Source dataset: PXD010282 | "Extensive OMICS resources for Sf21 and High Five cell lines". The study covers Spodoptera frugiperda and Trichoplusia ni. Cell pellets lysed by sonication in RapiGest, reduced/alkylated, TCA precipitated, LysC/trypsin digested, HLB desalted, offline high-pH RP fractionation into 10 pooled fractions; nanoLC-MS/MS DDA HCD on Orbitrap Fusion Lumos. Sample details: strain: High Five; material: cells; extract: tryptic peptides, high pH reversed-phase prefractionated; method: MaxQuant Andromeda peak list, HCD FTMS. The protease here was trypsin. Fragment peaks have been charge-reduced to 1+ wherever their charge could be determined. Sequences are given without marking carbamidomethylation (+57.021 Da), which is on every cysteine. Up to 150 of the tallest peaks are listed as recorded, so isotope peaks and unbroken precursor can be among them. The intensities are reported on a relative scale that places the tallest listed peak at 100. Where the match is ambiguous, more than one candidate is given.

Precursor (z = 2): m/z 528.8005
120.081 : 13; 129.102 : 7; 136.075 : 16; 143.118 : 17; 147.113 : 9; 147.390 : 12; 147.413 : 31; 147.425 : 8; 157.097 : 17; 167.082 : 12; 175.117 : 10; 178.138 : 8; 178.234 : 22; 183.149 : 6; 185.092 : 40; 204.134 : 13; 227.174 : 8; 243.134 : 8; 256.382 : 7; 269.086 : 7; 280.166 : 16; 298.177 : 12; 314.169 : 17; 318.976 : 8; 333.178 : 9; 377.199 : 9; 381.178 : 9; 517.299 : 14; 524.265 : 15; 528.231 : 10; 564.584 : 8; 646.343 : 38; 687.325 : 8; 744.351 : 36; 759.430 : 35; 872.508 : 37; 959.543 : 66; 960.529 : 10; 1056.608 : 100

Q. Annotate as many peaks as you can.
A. y1 +K (147.113), y2 +G (204.134), y3 +E (333.178), y5 +AL (517.299), y6 +E (646.343), y7 +L (759.430), y8 +L (872.508), y9 +S (959.543), b2 +PS (185.092), b3 +L (298.177), y1-H2O (129.102), b2-H2O (167.082), b3-H2O (280.166), a2 (157.097), internal-LL (227.174), internal-LE (243.134), internal-LEA (314.169)

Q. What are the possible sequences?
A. PSLLEALEGK
P(correct): 0.99

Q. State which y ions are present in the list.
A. y1, y2, y3, y5, y6, y7, y8 and y9.

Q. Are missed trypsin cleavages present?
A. The peptide contains none.